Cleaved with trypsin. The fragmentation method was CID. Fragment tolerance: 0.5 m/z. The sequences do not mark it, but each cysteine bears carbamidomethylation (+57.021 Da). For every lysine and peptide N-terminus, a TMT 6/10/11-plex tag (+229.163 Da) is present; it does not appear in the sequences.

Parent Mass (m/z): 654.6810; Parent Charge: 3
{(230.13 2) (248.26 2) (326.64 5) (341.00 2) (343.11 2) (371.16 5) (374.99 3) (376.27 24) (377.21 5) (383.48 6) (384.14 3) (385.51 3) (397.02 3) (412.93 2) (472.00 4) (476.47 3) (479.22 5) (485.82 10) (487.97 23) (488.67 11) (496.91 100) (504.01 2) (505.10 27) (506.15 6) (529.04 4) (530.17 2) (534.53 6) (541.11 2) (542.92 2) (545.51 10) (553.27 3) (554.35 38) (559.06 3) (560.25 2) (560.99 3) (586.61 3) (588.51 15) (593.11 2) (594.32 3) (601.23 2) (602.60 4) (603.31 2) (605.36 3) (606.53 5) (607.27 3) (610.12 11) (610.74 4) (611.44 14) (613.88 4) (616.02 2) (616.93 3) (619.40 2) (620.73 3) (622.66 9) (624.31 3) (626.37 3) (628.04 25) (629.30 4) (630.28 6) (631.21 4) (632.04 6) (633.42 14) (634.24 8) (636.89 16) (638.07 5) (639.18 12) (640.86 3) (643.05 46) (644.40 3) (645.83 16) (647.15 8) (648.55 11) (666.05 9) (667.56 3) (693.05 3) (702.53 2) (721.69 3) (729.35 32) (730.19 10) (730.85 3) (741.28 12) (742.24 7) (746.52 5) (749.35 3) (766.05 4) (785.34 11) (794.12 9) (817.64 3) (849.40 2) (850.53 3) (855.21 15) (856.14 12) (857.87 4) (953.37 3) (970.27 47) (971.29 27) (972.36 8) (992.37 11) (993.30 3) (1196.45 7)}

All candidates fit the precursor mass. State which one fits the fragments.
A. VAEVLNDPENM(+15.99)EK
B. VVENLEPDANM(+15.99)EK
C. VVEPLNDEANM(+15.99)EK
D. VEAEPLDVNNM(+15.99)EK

A

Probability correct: 0.99
Peak assignments: y1 376.27, y2 505.10, y6 992.37, y6^2 496.91, y7^2 554.35, y8^2 611.44, b3 529.04, b4 628.04, b5 741.28, b6 855.21, b7 970.27, b7^2 485.82, b9 1196.45, b11^2 729.35, b12^2 794.12, b4-H2O 610.12, p-H2O^3 648.55, y1+i 377.21, y2+i 506.15, b5+i 742.24, b7+i 971.29, y6+i 993.30